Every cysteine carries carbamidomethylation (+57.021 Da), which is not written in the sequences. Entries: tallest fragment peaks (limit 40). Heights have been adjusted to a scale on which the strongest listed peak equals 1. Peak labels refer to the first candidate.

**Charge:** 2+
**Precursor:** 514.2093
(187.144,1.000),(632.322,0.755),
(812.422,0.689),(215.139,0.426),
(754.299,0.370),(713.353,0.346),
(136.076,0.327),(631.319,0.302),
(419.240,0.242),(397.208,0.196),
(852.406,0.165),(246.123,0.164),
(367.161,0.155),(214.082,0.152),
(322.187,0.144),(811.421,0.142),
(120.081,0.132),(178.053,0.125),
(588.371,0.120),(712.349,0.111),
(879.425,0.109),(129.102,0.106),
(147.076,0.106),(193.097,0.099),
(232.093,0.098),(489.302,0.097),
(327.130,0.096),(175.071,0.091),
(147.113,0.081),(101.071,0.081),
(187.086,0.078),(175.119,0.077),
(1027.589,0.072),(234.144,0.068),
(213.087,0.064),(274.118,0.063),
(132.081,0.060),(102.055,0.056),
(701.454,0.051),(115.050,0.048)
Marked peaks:
175.119 y1
322.187 y2
754.299 y6
274.118 b2
246.123 a2
120.081 F immonium
Best candidate: SWSDDDFR
Probability: 90%
Not ruled out: none found
Mods: none; Elemental formula: C44H58N12O17; Precursor error: -0.2 ppm; Share of listed intensity explained: 12%; Cleavages seen: 3 of 7; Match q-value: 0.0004; Neutral mass: 1026.404 Da; Residues the ladder does not order: S1-W2, S3-D6

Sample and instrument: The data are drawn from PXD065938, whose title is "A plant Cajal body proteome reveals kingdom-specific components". The sample is from Nicotiana benthamiana. Recorded for this sample: material: leaf nuclear fractions and isolated Cajal bodies; extract: fluorescence-activated sorted nuclei and particles, crosslink reversed; method: label-free, Orbitrap Exploris 480, top20 HCD; pooled peak list. The proteins were cleaved with trypsin. Multiply charged fragments may be listed at their singly charged m/z, since the data were charge-deconvoluted.